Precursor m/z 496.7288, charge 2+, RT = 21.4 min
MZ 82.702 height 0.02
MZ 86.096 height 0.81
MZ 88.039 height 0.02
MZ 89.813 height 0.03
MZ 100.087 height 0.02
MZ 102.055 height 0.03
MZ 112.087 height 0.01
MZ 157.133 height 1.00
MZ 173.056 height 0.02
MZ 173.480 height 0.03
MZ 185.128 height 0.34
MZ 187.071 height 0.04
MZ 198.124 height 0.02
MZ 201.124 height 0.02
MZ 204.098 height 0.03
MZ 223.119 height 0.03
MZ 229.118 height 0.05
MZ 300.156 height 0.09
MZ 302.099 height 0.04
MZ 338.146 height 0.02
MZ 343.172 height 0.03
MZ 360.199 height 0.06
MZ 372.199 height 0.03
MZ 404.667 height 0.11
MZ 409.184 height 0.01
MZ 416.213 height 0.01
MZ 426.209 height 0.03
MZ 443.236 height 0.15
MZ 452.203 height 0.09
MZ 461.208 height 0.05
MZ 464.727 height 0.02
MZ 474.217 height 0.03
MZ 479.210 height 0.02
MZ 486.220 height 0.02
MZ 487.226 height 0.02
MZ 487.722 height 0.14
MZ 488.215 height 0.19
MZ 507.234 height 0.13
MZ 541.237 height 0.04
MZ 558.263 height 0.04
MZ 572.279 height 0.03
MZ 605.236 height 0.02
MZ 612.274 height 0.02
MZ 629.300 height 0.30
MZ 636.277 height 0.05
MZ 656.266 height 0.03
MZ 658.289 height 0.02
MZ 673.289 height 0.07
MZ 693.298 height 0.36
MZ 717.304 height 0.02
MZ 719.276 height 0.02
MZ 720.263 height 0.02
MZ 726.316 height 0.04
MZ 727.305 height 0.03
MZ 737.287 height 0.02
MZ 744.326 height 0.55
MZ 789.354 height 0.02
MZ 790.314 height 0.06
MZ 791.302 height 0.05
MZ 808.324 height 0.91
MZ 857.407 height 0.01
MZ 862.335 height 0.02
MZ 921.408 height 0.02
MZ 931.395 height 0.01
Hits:
- ALDGEM[Oxidation]RNA	0.99
Molecular formula: C38H65N13O16S; Monoisotopic mass: 991.4393 Da; Share of listed intensity explained: 89%; Cleavages seen: 8 of 8; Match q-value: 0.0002; Source protein: Squalene synthase (FDFT1, P37268); Residues: 60-68; Organism: Homo sapiens; Neutral mass: 991.443 Da; Order taken from the database: none
Marked peaks:
MZ 82.702 height 0.02 ann none
MZ 86.096 height 0.81 ann imm. L/I
MZ 88.039 height 0.02 ann imm. D
MZ 89.813 height 0.03 ann none
MZ 100.087 height 0.02 ann none
MZ 102.055 height 0.03 ann imm. E
MZ 112.087 height 0.01 ann imm. R-NH3
MZ 157.133 height 1.00 ann a2
MZ 173.056 height 0.02 ann internal DG
MZ 173.480 height 0.03 ann none
MZ 185.128 height 0.34 ann b2
MZ 187.071 height 0.04 ann y2-NH3
MZ 198.124 height 0.02 ann none
MZ 201.124 height 0.02 ann internal LD-CO
MZ 204.098 height 0.03 ann y2
MZ 223.119 height 0.03 ann none
MZ 229.118 height 0.05 ann internal LD
MZ 300.156 height 0.09 ann b3
MZ 302.099 height 0.04 ann internal DGE
MZ 338.146 height 0.02 ann y6-H2O++
MZ 343.172 height 0.03 ann y3-NH3
MZ 360.199 height 0.06 ann y3
MZ 372.199 height 0.03 ann none
MZ 404.667 height 0.11 ann y7++
MZ 409.184 height 0.01 ann none
MZ 416.213 height 0.01 ann none
MZ 426.209 height 0.03 ann none
MZ 443.236 height 0.15 ann y4-CH4SO
MZ 452.203 height 0.09 ann b8++
MZ 461.208 height 0.05 ann y8++
MZ 464.727 height 0.02 ann precursor-CH4SO++
MZ 474.217 height 0.03 ann none
MZ 479.210 height 0.02 ann none
MZ 486.220 height 0.02 ann b5
MZ 487.226 height 0.02 ann none
MZ 487.722 height 0.14 ann precursor-H2O++
MZ 488.215 height 0.19 ann precursor-NH3++
MZ 507.234 height 0.13 ann y4
MZ 541.237 height 0.04 ann none
MZ 558.263 height 0.04 ann none
MZ 572.279 height 0.03 ann y5-CH4SO
MZ 605.236 height 0.02 ann none
MZ 612.274 height 0.02 ann none
MZ 629.300 height 0.30 ann y6-CH4SO
MZ 636.277 height 0.05 ann y5
MZ 656.266 height 0.03 ann none
MZ 658.289 height 0.02 ann none
MZ 673.289 height 0.07 ann none
MZ 693.298 height 0.36 ann y6
MZ 717.304 height 0.02 ann none
MZ 719.276 height 0.02 ann none
MZ 720.263 height 0.02 ann none
MZ 726.316 height 0.04 ann none
MZ 727.305 height 0.03 ann none
MZ 737.287 height 0.02 ann none
MZ 744.326 height 0.55 ann y7-CH4SO
MZ 789.354 height 0.02 ann b7
MZ 790.314 height 0.06 ann y7-H2O
MZ 791.302 height 0.05 ann y7-NH3
MZ 808.324 height 0.91 ann y7
MZ 857.407 height 0.01 ann y8-CH4SO
MZ 862.335 height 0.02 ann none
MZ 921.408 height 0.02 ann y8
MZ 931.395 height 0.01 ann none

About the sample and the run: This sample is of Homo sapiens origin. Recorded for this sample: run type: fraction series; strain: SK-N-MC expressing HLA-A*02:01; material: cells; health: Ewing sarcoma; treatment: interferon gamma; dose: 100 IU/mL; time: 24 h; extract: HLA class I peptides (bb7.2 immunoprecipitation); fraction: 1. No enzymatic digestion preceded the measurement of these peptides. Instrument used: Orbitrap Fusion. Fragmentation used: HCD.